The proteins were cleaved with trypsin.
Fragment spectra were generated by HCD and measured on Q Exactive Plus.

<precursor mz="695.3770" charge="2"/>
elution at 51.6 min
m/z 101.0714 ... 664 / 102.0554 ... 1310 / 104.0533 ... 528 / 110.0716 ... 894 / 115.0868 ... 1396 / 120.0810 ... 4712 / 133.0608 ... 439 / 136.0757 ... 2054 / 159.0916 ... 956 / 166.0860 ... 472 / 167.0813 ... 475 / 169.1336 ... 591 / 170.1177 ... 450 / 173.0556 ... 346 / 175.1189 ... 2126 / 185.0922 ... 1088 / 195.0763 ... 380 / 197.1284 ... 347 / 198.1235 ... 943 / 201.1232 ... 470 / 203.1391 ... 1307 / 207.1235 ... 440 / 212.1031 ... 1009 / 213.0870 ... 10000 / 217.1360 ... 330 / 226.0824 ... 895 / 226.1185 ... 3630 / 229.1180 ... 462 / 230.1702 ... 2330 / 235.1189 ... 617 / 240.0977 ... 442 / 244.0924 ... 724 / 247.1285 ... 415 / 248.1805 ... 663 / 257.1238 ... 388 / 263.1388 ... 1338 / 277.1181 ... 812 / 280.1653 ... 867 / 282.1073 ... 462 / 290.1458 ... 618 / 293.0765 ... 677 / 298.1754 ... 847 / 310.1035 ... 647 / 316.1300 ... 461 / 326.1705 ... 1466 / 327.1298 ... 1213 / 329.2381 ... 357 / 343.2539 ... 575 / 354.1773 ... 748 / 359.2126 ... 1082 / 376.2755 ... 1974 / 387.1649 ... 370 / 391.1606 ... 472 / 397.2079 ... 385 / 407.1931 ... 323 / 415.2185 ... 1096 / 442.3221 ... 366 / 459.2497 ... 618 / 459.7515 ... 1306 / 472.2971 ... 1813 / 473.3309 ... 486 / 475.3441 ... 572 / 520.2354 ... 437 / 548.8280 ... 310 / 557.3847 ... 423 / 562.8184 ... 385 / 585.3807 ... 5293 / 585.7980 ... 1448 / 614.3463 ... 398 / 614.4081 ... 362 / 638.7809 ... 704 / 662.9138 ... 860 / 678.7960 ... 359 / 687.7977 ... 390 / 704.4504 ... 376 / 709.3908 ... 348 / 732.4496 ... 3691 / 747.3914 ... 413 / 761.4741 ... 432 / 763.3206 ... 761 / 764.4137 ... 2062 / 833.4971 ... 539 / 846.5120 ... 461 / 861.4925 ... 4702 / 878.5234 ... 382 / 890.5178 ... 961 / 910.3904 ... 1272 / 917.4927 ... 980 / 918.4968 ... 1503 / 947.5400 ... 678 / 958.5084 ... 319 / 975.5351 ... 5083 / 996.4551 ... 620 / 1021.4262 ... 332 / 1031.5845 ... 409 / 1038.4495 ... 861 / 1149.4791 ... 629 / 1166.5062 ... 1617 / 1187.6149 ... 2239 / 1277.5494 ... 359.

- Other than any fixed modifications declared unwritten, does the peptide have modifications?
  Yes. Present: a TMT 6/10/11-plex tag on the N-terminus.

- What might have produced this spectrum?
  [TMT6plex]-ELLFENPDIA, probability 0.99

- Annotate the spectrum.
  203.1391  y2
415.2185  y4
359.2126  b1
472.2971  b2
585.3807  b3
732.4496  b4
861.4925  b5
975.5351  b6
1187.6149  b8
397.2079  y4-H2O
958.5084  b6-NH3
557.3847  a3
704.4504  a4
833.4971  a5
947.5400  a6
326.1705  PDI internal
327.1298  NPD internal
391.1606  FEN internal
102.0554  immonium E
120.0810  immonium F
230.1702  whole tag